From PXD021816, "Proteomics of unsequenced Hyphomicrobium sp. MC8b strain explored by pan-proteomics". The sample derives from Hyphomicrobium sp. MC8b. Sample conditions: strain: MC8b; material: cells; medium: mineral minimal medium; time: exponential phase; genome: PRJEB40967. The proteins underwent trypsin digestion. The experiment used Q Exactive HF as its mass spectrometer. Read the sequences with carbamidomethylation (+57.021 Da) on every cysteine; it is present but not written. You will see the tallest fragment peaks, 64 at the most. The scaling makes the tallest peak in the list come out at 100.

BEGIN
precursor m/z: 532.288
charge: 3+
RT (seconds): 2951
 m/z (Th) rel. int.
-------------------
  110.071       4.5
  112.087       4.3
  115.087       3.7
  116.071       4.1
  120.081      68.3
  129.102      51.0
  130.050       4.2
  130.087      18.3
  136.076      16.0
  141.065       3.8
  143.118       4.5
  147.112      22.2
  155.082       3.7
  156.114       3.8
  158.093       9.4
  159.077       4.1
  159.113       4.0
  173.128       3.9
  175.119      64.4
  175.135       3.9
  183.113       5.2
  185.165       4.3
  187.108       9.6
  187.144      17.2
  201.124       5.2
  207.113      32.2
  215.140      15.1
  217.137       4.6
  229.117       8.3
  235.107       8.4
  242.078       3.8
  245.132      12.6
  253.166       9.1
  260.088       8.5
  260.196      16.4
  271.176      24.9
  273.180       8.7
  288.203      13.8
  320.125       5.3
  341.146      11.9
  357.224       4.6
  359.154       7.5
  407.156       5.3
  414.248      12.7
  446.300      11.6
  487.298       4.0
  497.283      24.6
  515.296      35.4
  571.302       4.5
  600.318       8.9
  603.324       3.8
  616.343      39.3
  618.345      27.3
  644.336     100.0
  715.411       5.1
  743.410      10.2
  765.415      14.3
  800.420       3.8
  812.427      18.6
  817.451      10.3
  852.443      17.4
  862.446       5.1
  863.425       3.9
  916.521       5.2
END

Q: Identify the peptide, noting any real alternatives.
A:
1. RSIGTEVSFGDSVLK: 0.99

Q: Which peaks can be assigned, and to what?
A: [(644.336, "b6+"), (120.081, "imm(F)"), (129.102, "y1-H2O+"), (616.343, "a6+"), (515.296, "b5+"), (207.113, "internal-SF-CO"), (618.345, "y6+"), (497.283, "b5-H2O+"), (147.112, "y1+"), (812.427, "b8-H2O+"), (130.087, "y1-NH3+"), (852.443, "y8+"), (260.196, "y2+"), (215.140, "y4-NH3++"), (765.415, "y7+"), (414.248, "b4+"), (446.300, "y4+"), (743.410, "b7+"), (187.108, "internal-VS"), (260.088, "internal-GDS"), (235.107, "internal-SF"), (229.117, "internal-EV"), (359.154, "internal-GDSV"), (407.156, "internal-SFGD"), (320.125, "internal-FGD"), (183.113, "internal-SI-H2O"), (201.124, "internal-SI"), (715.411, "a7+"), (357.224, "b3+"), (112.087, "imm(R-NH3)"), (159.077, "internal-GT"), (159.113, "internal-VS-CO"), (487.298, "a5+"), (173.128, "internal-SI-CO"), (242.078, "internal-GDS-H2O"), (141.065, "internal-GT-H2O")]

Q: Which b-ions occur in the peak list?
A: b3, b4, b5, b6 and b7.

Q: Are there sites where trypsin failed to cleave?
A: The number of missed sites is 1: after R1.